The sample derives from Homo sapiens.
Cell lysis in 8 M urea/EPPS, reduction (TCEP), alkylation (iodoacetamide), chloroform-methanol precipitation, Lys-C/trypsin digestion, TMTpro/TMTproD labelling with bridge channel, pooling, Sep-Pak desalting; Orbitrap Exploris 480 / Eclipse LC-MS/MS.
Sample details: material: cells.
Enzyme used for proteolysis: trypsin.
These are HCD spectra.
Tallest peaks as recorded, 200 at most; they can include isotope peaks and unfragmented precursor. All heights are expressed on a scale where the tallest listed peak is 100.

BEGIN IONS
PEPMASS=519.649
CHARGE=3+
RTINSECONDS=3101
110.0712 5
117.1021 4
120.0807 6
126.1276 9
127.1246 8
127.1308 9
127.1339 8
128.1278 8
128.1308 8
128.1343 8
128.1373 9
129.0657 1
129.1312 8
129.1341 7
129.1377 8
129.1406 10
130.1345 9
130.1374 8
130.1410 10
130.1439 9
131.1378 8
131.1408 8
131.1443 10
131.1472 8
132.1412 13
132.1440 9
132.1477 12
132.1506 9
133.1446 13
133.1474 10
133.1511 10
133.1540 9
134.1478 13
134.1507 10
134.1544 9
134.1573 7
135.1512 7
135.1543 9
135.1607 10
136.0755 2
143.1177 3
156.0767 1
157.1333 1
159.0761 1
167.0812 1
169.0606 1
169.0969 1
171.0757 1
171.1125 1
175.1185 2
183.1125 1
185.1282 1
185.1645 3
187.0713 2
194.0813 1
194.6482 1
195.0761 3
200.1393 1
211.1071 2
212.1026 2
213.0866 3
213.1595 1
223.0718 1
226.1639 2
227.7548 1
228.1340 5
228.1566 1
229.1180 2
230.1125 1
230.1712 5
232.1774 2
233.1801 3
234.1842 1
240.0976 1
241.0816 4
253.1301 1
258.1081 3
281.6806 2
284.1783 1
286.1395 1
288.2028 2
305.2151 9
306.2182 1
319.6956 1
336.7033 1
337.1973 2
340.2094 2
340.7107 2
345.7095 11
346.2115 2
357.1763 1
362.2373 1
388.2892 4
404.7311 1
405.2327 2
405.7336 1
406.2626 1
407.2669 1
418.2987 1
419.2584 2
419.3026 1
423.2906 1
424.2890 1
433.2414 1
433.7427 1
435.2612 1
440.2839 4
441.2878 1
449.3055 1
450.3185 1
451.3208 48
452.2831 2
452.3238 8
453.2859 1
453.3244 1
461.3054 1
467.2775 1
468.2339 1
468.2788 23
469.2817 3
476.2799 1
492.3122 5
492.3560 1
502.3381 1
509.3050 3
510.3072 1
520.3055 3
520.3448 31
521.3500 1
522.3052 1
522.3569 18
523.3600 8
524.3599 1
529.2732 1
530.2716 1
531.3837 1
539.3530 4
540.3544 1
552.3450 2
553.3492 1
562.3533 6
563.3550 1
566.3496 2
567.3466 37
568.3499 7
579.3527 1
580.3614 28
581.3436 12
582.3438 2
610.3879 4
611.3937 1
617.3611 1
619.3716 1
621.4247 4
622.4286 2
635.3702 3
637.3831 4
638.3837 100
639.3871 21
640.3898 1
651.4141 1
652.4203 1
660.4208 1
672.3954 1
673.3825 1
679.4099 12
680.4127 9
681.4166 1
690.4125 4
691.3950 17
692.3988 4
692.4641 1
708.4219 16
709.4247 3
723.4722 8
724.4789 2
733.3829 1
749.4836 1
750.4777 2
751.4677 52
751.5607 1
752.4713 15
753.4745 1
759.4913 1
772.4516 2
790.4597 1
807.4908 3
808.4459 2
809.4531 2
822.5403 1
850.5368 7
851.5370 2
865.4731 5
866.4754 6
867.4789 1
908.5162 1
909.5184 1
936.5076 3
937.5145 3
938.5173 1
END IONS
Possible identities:
#1 (tmtpro)-FGAVEGAVAK(tmtpro), probability 0.99
Calculated monoisotopic mass: 1555.9219 Da
Share of listed intensity explained: 44%
Protein's organism: Homo sapiens
Precursor neutral mass: 1555.925 Da
Identified fragments: 451.3208: y1 +K(tmtpro), 226.1639: y1^2, 522.3569: y2 +A, 621.4247: y3 +V, 692.4641: y4 +A, 749.4836: y5 +G, 452.2831: b1 +(tmtpro)-F, 509.3050: b2 +G, 679.4099: b4 +AV, 808.4459: b5 +E, 865.4731: b6 +G, 936.5076: b7 +A, 424.2890: a1, 552.3450: a3, 651.4141: a4, 908.5162: a7, 120.0807: Imm-F, 305.2151: cleaved tag, 126.1276: reporter ion, 127.1246: reporter ion, 127.1308: reporter ion, 127.1339: reporter ion, 128.1278: reporter ion, 128.1308: reporter ion, 128.1343: reporter ion, 128.1373: reporter ion, 129.1312: reporter ion, 129.1341: reporter ion, 129.1377: reporter ion, 129.1406: reporter ion, 130.1345: reporter ion, 130.1374: reporter ion, 130.1410: reporter ion, 130.1439: reporter ion, 131.1378: reporter ion, 131.1408: reporter ion, 131.1443: reporter ion, 131.1472: reporter ion, 132.1412: reporter ion, 132.1440: reporter ion, 132.1477: reporter ion, 132.1506: reporter ion, 133.1446: reporter ion, 133.1474: reporter ion, 133.1511: reporter ion, 133.1540: reporter ion, 134.1478: reporter ion, 134.1507: reporter ion, 134.1544: reporter ion, 134.1573: reporter ion, 135.1512: reporter ion, 135.1543: reporter ion, 135.1607: reporter ion, 306.2182: cleaved tag isotope, 452.3238: y1 isotope, 453.2859: b1 isotope, 453.3244: y1 2nd isotope, 510.3072: b2 isotope, 523.3600: y2 isotope, 524.3599: y2 2nd isotope, 553.3492: a3 isotope, 622.4286: y3 isotope, 680.4127: b4 isotope, 681.4166: b4 2nd isotope, 937.5145: b7 isotope, 938.5173: b7 2nd isotope